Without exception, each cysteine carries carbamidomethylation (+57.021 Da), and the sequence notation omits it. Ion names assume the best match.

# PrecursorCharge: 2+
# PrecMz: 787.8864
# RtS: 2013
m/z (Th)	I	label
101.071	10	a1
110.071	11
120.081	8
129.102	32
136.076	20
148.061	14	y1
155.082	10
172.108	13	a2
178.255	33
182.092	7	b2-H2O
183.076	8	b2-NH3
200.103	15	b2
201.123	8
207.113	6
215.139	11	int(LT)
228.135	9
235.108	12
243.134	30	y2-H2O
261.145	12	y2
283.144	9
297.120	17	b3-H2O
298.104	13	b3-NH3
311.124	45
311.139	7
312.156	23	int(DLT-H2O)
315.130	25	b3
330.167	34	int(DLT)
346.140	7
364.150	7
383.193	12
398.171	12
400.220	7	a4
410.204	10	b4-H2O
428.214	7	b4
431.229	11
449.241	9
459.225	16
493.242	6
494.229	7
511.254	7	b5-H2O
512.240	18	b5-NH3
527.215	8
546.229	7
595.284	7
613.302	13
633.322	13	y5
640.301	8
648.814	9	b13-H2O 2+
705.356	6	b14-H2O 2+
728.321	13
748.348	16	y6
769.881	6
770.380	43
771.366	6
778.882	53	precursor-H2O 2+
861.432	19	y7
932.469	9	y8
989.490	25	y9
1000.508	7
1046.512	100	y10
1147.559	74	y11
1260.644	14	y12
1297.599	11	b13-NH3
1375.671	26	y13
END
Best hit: QADLTGGALDRSELE
Estimated confidence: near certain, 99%
PTMs: none | Chemical formula: C64H107N19O27 | Theoretical neutral mass: 1573.7584 Da | Matched intensity: 61% | Cleavages seen: 11 of 14 | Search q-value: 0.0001 | Source protein: Inactive rhomboid protein 1 (RHBDF1, Q96CC6) | Species: Homo sapiens | Observed mass: 1573.758 Da | Residues the ladder does not order: Q1-A2, R11-E13

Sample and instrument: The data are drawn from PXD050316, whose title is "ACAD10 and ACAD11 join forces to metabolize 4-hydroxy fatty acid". Sample species: Homo sapiens. HA/SBP-tagged ACAD10 affinity-purified from HepG2 lysate with anti-HA or streptavidin beads; S-Trap digestion with trypsin/LysC; nano-LC reversed-phase C18 gradient; Orbitrap Fusion Lumos DDA with HCD, Orbitrap MS1/MS2; Proteome Discoverer Sequest search. Sample conditions: material: cell lysate affinity pull-down; extract: anti-HA pull-down. The instrument was Orbitrap Fusion Lumos, and the fragmentation method was HCD.